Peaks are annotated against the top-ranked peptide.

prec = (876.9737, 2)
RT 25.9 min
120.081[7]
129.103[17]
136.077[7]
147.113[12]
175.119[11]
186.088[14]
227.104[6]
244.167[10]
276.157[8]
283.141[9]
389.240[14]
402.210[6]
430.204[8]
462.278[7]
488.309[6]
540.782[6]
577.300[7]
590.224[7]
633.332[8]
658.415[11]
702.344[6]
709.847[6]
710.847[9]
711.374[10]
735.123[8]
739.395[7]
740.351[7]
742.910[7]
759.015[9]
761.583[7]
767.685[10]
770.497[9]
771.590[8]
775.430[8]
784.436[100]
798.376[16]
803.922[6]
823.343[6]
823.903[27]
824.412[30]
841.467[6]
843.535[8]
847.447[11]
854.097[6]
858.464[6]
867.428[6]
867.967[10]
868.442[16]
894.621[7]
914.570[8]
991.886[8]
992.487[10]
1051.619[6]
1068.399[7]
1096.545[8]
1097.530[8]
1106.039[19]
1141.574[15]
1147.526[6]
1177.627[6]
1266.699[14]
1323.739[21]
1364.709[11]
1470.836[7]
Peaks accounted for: y1 +K (147.113) | y2 +E (276.157) | y3 +L (389.240) | y4 +V (488.309) | y6 +GI (658.415) | y7 +K(cam) (843.535) | y8 +A (914.570) | y9 +H (1051.619) | y13 (1323.739) | y15++ +PF (784.436) | b2 +AN (186.088) | b3 +P (283.141) | b4 +F (430.204) | b13++ (633.332) | b14 +V (1364.709) | b15++ +L (739.395) | b16++ +E (803.922) | y1-H2O (129.103) | y15-H2O++ (775.430) | prec-H2O++ (867.967) | imm F (120.081)
Assignment: ANPFGGASHAK(cam)GIVLEK - medium, 75%

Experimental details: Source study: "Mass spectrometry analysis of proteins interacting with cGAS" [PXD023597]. The sample originates from Homo sapiens. Sample details: strain: HEK293A; material: cell lysate immunoprecipitate; extract: S-protein agarose pull-down, SDS-PAGE gel slices, trypsin digest. Digestion of the proteins employed trypsin. Instrument: LTQ Orbitrap Elite; fragmentation: HCD.